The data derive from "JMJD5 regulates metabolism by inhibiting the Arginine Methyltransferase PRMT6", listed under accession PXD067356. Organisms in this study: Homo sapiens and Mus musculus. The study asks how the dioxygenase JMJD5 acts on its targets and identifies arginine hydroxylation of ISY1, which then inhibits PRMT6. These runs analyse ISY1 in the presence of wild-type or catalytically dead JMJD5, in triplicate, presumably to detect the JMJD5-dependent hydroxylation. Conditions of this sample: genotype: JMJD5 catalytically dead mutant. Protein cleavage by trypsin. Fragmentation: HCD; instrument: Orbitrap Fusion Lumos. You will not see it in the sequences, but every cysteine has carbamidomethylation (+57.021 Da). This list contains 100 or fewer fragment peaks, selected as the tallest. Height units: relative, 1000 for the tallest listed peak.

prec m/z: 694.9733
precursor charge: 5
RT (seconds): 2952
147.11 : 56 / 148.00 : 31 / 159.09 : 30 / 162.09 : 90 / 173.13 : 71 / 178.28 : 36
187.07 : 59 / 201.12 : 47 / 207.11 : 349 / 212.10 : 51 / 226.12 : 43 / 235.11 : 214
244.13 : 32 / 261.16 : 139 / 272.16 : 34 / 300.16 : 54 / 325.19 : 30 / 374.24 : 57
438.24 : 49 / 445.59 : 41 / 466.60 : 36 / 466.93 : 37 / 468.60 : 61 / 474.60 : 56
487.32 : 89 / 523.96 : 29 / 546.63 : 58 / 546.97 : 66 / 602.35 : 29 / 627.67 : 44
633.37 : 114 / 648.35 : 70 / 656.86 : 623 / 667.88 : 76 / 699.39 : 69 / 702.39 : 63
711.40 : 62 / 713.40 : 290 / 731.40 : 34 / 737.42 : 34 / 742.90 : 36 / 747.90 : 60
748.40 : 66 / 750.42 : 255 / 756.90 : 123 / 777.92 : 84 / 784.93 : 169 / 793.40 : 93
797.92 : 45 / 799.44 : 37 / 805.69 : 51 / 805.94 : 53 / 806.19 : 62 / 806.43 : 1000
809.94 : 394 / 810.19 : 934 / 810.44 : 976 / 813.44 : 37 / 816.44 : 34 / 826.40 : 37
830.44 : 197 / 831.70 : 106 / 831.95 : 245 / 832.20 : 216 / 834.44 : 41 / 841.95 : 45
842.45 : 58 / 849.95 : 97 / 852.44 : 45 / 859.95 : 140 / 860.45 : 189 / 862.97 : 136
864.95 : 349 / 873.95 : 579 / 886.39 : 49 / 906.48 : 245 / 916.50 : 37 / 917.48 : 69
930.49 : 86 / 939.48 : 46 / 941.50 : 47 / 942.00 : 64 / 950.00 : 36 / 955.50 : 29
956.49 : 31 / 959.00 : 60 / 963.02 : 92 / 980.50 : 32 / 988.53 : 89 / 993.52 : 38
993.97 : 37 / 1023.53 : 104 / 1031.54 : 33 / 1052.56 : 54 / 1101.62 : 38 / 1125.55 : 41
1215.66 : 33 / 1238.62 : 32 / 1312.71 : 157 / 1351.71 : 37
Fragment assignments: [(147.11, "y1"), (261.16, "y2"), (374.24, "y3"), (487.32, "y4"), (602.35, "y5"), (731.40, "y6"), (988.53, "y8"), (1101.62, "y9"), (1215.66, "y10"), (1312.71, "y11"), (656.86, "y11 2+"), (438.24, "y11 3+"), (713.40, "y12 2+"), (777.92, "y13 2+"), (806.43, "y14 2+"), (862.97, "y15 2+"), (906.48, "y16 2+"), (235.11, "b2"), (750.42, "b13 2+"), (830.44, "b14 2+"), (873.95, "b15 2+"), (930.49, "b16 2+"), (959.00, "b17 2+"), (1023.53, "b18 2+"), (244.13, "y2-NH3"), (648.35, "y11-NH3 2+"), (797.92, "y14-NH3 2+"), (864.95, "b15-H2O 2+"), (950.00, "b17-H2O 2+"), (207.11, "a2"), (173.13, "internal SL-CO"), (187.07, "internal GE"), (201.12, "internal SL"), (212.10, "internal PN"), (300.16, "internal LGE"), (325.19, "internal LPN")]
Interpretation: FSPVEQRLRTTIACSLGELPNLKEEDILNK (almost certain)
Elemental formula: C151H252N42O49S; Calculated monoisotopic mass: 3469.8239 Da; Error: +1.8 ppm; Bond coverage: 17 of 29; Precursor neutral mass: 3469.830 Da; Residues the ladder does not order: F1-S2, P3-A13, K23-E24